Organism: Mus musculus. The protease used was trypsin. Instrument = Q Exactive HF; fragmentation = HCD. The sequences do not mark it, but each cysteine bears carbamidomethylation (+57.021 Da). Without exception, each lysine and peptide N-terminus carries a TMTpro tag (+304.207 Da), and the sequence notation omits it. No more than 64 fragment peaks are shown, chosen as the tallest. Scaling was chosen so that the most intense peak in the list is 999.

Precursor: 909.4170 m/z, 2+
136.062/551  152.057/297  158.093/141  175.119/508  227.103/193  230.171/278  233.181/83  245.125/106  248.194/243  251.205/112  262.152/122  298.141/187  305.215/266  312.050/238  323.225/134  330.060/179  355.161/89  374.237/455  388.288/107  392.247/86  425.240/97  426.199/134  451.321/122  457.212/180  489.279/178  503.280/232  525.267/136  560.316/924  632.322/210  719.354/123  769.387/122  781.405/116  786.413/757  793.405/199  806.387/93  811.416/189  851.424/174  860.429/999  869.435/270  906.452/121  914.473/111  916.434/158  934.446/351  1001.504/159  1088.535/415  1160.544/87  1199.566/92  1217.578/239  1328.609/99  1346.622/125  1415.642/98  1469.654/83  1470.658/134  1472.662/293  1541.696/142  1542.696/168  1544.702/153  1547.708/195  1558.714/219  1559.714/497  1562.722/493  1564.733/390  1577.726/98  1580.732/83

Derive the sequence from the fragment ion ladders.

With m/z 909.4170 and charge 2+, the precursor has a neutral mass of 1816.819 Da.

y series read C-terminus first; origin at water plus a proton (19.018):
y1 175.119: +156.101 = R
y2 262.152: +87.033 = S
y 489.279: +227.127 = a gap that fits A + R, or L/I + N, or Q + V (order open)
y 560.316: +71.037 = A
y 786.413: +226.097 = a gap that fits E + P (order open)
y 914.473: +128.060 = Q
y 1001.504: +87.031 = S
y 1088.535: +87.031 = S
y 1217.578: +129.043 = E
y 1346.622: +129.044 = E
The whole peptide (MH+) lies 471.20 above the last y ion, matching S(+79.97) with the terminal +304.21

These singly charged ions give only part of the sequence: S(+79.97)EESSQ{226.097}A{227.127}SR.

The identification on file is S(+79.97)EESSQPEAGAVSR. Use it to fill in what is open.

Gap 226.097 -> PE (226.095)
Gap 227.127 -> GAV (227.127)
Total: 1816.816 Da calculated, 1816.819 Da from the precursor.

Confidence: 99%
Annotated peaks:
860.429,precursor-H3PO4^2
560.316,y6
786.413,y8
175.119,y1
1088.535,y11
934.446,b6-H3PO4
305.215,intact tag
1217.578,y12
503.280,b2-H3PO4
632.322,b3-H3PO4
227.103,int(PE)
298.141,int(PEA)
489.279,y5
1001.504,y10
158.093,y1-NH3
525.267,int(PEAGAV)
426.199,int(QPEA)
1346.622,y13
719.354,b4-H3PO4
262.152,y2
769.387,y8-NH3
914.473,y9
245.125,y2-NH3
1328.609,y13-H2O
806.387,b5-H3PO4
1199.566,y12-H2O
355.161,int(QPE)
1160.544,b8-H3PO4